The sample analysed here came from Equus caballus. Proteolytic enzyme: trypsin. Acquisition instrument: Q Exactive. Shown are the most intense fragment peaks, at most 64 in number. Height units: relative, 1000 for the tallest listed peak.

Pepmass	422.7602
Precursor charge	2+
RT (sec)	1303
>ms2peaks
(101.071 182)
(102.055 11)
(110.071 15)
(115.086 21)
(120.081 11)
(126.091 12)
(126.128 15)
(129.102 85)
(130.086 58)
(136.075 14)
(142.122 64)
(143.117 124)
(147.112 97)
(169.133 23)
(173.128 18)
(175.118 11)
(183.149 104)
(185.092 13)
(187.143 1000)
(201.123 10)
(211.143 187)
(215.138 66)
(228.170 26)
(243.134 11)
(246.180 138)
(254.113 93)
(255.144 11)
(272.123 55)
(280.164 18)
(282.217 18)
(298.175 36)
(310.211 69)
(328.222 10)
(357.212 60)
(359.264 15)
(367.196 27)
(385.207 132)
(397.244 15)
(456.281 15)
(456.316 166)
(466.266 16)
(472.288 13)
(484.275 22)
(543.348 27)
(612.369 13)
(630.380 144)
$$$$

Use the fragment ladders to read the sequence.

Precursor at m/z 422.7602 and 2+, hence neutral mass 843.506 Da.

y ions read from the C-terminal end; the starting point is water plus a proton (19.018):
y1 147.112: +128.094 = K
y2 246.180: +99.068 = V
y3 359.264: +113.084 = L/I
y4 456.316: +97.052 = P
y5 543.348: +87.032 = S
y6 630.380: +87.032 = S
The gap from the last y ion to the whole peptide (MH+) is 214.13, which corresponds to a mass that would fit L/I + T

Sequence with mass gaps: [214.13]SSPLVK. Each L may be isoleucine.

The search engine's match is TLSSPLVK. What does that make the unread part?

TL accounts for the 214.13 gap (calc. 214.132).
Total: 843.507 Da calculated, 843.506 Da from the precursor.

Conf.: firm, 99%
Ion assignments: 187.143 -> a2 | 211.143 -> internal-PL | 456.316 -> y4 | 630.380 -> y6 | 246.180 -> y2 | 385.207 -> internal-LSSP | 183.149 -> internal-PL-CO | 147.112 -> y1 | 254.113 -> internal-SSP-H2O | 129.102 -> y1-H2O | 310.211 -> internal-PLV | 215.138 -> b2 | 130.086 -> y1-NH3 | 272.123 -> internal-SSP | 298.175 -> internal-SPL | 543.348 -> y5 | 228.170 -> y2-H2O | 280.164 -> internal-SPL-H2O | 173.128 -> internal-LS-CO | 359.264 -> y3 | 397.244 -> internal-SPLV | 185.092 -> internal-SP | 612.369 -> y6-H2O | 201.123 -> internal-LS